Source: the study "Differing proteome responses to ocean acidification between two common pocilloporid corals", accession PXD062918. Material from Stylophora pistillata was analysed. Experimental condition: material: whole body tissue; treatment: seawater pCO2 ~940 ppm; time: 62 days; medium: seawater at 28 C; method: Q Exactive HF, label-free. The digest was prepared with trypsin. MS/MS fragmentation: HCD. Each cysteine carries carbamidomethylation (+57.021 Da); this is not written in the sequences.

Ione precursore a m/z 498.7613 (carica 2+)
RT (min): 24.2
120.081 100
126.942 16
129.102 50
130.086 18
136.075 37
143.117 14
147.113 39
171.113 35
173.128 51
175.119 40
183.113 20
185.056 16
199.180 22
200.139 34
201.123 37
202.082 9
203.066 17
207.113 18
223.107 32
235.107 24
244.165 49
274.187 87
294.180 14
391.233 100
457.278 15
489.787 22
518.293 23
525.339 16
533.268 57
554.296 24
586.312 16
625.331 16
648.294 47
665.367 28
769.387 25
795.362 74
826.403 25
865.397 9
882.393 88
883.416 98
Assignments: 120.081 [immonium F], 129.102 [y1-H2O], 130.086 [y1-NH3], 136.075 [immonium Y], 143.117 [a2], 147.113 [y1], 171.113 [b2], 294.180 [y2], 391.233 [y3], 554.296 [y4], 625.331 [y5], 826.403 [y7], 883.416 [y8]
Call: LGSNAYPFK
Assignment confidence: 0.99
PTMs: none
Chemical formula: C47H69N11O13
Monoisotopic mass: 995.5076 Da
Precursor error: +0.4 ppm
Explained intensity: 39%
Protein match: Beta-arrestin-1 (ARRB1, A0A2B4S5Y6)
Location: 114-122